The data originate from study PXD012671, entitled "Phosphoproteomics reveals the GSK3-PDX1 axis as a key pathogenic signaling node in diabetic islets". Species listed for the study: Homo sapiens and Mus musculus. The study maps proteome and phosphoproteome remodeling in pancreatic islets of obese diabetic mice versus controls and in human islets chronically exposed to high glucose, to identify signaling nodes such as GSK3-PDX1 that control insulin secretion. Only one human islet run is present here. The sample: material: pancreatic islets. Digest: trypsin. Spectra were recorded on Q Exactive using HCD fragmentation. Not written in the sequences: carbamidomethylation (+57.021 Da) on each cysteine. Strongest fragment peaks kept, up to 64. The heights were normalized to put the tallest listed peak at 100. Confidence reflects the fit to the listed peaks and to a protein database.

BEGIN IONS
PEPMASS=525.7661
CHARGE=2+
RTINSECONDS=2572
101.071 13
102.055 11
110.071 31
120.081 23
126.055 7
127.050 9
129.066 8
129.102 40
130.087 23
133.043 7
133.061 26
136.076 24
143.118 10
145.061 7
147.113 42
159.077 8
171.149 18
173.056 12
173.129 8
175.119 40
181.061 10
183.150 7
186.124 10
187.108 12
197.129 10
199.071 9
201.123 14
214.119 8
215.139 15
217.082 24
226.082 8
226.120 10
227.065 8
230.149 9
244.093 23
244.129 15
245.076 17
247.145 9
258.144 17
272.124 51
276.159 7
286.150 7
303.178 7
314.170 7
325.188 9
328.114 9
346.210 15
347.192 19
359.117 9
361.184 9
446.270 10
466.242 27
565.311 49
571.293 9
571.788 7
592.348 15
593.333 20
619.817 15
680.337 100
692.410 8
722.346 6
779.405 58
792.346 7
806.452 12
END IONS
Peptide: GDVVDVYQR (very strong)
Calculated monoisotopic mass: 1049.5142 Da | Error: +3.3 ppm | Explained intensity: 38% | Bonds covered: 7 of 8 | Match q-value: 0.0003 | Protein match: Alpha-1,3-mannosyl-glycoprotein 4-beta-N-acetylglucosaminyltransferase B (MGAT4B, Q9UQ53) | Organism: Homo sapiens
Matched peaks: 101.07 Q immonium; 136.08 Y immonium; 145.06 a2; 173.06 b2; 175.12 y1; 244.13 a3; 272.12 b3; 286.15 y2-17; 303.18 y2; 314.17 internal DVV; 466.24 y3; 565.31 y4; 680.34 y5; 779.41 y6